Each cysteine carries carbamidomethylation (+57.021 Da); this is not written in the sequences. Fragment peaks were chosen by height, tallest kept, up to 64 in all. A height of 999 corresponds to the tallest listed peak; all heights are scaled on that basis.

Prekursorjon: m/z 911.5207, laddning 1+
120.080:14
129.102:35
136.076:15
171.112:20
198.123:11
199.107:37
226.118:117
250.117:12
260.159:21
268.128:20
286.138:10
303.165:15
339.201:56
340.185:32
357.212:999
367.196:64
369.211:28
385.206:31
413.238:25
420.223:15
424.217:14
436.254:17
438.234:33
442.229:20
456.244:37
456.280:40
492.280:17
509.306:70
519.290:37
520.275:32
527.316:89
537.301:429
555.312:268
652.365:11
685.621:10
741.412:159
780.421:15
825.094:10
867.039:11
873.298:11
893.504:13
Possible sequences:
1) GLPTSVPQI | 99%
Monoisotopic mass: 910.5124 Da
Mass error: +1.1 ppm
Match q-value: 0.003
Protein match: Microtubule-associated serine/threonine-protein kinase 3 (MAST3, O60307)
What each peak is: y2 (260.159) | y3 (357.212) | y4 (456.280) | y7 (741.412) | b2 (171.112) | b4 (369.211) | b5 (456.244) | b6 (555.312) | b7 (652.365) | b8 (780.421) | y3-H2O (339.201) | b5-H2O (438.234) | b6-H2O (537.301) | a6 (527.316) | precursor-H2O (893.504) | int. PQ-CO (198.123) | int. PT (199.107) | int. PQ (226.118) | int. PTS-H2O (268.128) | int. PTS (286.138) | int. PTSV (385.206)

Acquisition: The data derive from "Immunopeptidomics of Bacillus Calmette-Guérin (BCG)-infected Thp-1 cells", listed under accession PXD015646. Enzyme: none (no digestion step). Spectra were acquired on Orbitrap Fusion Lumos.